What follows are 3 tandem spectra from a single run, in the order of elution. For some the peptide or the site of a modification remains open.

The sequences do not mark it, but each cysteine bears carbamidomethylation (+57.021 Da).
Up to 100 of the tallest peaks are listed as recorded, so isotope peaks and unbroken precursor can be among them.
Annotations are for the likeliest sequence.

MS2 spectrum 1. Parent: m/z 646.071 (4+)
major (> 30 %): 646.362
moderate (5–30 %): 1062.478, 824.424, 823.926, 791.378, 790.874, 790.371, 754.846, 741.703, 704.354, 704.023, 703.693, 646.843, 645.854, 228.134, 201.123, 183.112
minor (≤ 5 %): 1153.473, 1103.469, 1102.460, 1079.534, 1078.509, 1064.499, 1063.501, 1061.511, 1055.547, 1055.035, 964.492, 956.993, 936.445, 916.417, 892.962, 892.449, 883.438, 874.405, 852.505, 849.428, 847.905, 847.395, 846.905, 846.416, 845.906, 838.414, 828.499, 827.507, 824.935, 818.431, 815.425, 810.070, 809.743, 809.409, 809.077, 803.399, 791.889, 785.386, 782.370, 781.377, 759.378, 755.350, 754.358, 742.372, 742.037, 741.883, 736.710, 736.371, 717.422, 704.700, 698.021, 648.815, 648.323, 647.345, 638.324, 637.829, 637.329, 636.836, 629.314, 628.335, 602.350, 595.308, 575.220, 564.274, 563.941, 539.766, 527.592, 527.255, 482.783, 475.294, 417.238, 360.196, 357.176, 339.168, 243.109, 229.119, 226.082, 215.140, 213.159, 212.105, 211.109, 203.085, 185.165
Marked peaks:
417.238 y(4)+
602.350 y(6)+
852.505 y(8)+
823.926 y(16)++
892.449 y(17)++
595.308 y(17)+++
956.993 y(18)++
1055.035 y(20)++
703.693 y(20)+++
741.703 y(21)+++
785.386 y(22)+++
809.077 y(23)+++
228.134 b(3)+
215.140 y(2)-H2O+
815.425 y(16)-NH3++
883.438 y(17)-H2O++
704.023 y(20)+++ 13C
704.354 y(20)+++ 13C2
742.037 y(21)+++ 13C
742.372 y(21)+++ 13C2
824.424 y(16)++ 13C
Top hit: GVAMNPVEHPFGGGNHQHIGKPSTI
Est. probability: 0.90
Other possibilities: none found

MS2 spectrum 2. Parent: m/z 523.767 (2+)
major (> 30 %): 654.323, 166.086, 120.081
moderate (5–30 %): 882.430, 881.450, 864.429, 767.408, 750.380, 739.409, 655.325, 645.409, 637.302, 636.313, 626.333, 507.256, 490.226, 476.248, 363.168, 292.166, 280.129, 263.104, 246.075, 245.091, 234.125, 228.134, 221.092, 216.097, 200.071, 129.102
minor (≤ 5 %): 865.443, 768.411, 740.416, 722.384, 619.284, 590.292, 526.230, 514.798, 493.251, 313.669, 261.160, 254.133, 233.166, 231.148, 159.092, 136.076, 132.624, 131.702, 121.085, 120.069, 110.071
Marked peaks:
166.086 y(1)+
280.129 y(2)+
292.166 b(2)+
507.256 b(4)+
254.133 b(4)++
654.323 b(5)+
767.408 b(6)+
881.450 b(7)+
263.104 y(2)-NH3+
490.226 b(4)-NH3+
636.313 b(5)-H2O+
637.302 b(5)-NH3+
750.380 b(6)-NH3+
864.429 b(7)-NH3+
626.333 a(5)+
739.409 a(6)+
216.097 internal SQ
228.134 internal IN
233.166 internal FI-CO
261.160 internal FI
363.168 internal SQF
476.248 internal SQFI
526.230 internal YSQF
120.081 F immonium
136.076 Y immonium
121.085 F immonium 13C
655.325 b(5)+ 13C
740.416 a(6)+ 13C
768.411 b(6)+ 13C
Top hit: KYSQFINF
Est. probability: 0.98
Other possibilities: none found

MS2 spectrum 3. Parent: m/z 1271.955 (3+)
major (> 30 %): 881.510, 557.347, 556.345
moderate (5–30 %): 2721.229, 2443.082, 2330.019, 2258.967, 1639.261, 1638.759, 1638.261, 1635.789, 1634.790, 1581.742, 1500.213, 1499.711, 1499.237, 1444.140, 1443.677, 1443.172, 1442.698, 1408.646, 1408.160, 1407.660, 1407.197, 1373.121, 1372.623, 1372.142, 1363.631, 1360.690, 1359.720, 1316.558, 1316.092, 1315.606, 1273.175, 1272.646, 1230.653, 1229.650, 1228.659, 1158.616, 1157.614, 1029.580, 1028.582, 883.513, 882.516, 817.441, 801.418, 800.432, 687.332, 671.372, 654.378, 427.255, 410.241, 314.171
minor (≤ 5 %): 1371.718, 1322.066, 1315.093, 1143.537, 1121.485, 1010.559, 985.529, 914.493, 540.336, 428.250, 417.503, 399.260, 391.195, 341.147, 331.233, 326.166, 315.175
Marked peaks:
331.233 y(3)+
556.345 y(5)+
671.372 y(6)+
881.510 y(8)+
1028.582 y(9)+
1157.614 y(10)+
1228.659 y(11)+
1634.790 y(15)+
1315.093 y(24)++
1499.237 y(28)++
314.171 b(3)+
427.255 b(4)+
540.336 b(5)+
654.378 b(6)+
817.441 b(7)+
1010.559 y(9)-H2O+
800.432 b(7)-NH3+
399.260 a(4)+
341.147 internal DPQ
391.195 internal LNY
410.241 internal PQLA
315.175 b(3)+ 13C
557.347 y(5)+ 13C
882.516 y(8)+ 13C
883.513 y(8)+ 13C2
1029.580 y(9)+ 13C
1158.616 y(10)+ 13C
1315.606 y(24)++ 13C
1635.789 y(15)+ 13C
Top hit: ALELLNYLAALNDDGDLTELGSMMAEFPLDPQLAK, carrying a sodium ion in place of a proton (+21.982 Da) at an undetermined site
Est. probability: 0.40
Other possibilities: none found

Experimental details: This one is from Cricetulus griseus. Experimental condition: strain: CHO-K1 (monoclonal antibody producing); material: cells; medium: SFM-II; treatment: 37 °C (no shift). Proteins were subjected to digestion with trypsin. Acquisition details: instrument Orbitrap Eclipse, fragmentation HCD.